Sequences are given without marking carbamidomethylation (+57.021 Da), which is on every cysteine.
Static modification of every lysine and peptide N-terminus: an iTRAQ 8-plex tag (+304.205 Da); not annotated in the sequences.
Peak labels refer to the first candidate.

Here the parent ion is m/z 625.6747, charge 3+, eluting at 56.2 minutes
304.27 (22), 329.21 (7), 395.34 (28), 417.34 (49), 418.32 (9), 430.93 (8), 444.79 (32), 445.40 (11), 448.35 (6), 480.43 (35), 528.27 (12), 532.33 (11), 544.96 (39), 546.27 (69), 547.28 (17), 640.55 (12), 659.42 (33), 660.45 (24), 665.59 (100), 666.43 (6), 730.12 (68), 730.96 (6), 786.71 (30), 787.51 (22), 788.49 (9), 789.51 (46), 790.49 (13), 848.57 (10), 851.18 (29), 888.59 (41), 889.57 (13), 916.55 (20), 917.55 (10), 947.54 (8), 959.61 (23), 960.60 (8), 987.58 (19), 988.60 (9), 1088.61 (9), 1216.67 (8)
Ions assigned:
304.27	y2
395.34	b5++
417.34	y3
418.32	y3 isotope
444.79	b6++
480.43	b7++
528.27	y4-H2O
532.33	b3
544.96	b8++
546.27	y4
547.28	y4 isotope
659.42	y5
665.59	b10++
730.12	b11++
786.71	b12++
787.51	y6
788.49	y6 isotope
789.51	b5
790.49	b5 isotope
851.18	b13++
888.59	b6
889.57	b6 isotope
916.55	y7
917.55	y7 isotope
959.61	b7
960.60	b7 isotope
987.58	y8
988.60	y8 isotope
1088.61	b8
1216.67	b9
What it could be:
  GGLQEVAEQLELER - high, 99%
Formula: C73[13C]7H135N22[15N]O28; Explained intensity: 89%; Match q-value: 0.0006; Measured neutral mass: 1874.002 Da; Order not shown by the fragments: G1-L3, Q4-E5

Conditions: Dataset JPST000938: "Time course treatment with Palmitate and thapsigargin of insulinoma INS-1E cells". The sample was prepared from Rattus rattus. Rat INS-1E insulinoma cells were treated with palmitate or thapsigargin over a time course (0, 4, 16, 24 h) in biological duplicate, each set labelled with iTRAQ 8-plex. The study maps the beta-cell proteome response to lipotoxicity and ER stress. Sample details: material: INS-1E insulinoma cells; strain: INS-1E. The protein sample was treated with trypsin for digestion. The fragmentation method was CID, and the measurements were made on LTQ Orbitrap Velos. The fragment scans are low resolution (about ±0.5 m/z).